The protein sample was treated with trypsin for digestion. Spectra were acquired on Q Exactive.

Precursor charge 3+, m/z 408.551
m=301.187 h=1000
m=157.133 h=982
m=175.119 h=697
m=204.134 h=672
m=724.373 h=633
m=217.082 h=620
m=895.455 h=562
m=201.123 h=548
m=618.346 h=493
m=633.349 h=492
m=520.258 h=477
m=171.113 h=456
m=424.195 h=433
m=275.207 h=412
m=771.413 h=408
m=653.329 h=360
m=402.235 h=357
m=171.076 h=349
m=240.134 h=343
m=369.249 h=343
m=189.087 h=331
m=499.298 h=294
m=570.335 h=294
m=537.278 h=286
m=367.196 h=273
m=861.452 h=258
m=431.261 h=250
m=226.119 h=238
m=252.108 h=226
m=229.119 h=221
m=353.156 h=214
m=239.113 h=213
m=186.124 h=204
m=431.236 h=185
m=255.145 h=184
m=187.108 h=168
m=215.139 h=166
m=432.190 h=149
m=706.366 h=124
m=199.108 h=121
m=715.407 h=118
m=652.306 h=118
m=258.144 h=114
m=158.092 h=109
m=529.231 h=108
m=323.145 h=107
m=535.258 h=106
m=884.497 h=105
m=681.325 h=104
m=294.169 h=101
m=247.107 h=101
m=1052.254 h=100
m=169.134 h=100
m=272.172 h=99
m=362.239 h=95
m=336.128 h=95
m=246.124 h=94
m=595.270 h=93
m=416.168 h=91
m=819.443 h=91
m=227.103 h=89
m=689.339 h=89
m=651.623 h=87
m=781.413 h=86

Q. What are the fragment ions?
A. y2 +GK 204.134, y3 +P 301.187, y4 +T 402.235, y7 +ANH 724.373, b2 +AV 171.113, y2-H2O 186.124, y2-NH3 187.108, y7-H2O 706.366, y8-H2O 819.443, internal-ANH 323.145, internal-NHT 353.156, internal-ANHT 424.195

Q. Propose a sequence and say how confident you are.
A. AVTDLANHTPGK (prob. 0.99)

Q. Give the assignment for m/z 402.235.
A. Ion y4 is the peak at m/z 402.235: the last 4 residues (TPGK), charge 1+.

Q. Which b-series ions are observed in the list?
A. b2.

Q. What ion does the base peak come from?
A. The peak at m/z 301.187 comes from y3, that is, the last 3 residues (PGK), charge 1+.

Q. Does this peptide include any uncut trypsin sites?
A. No.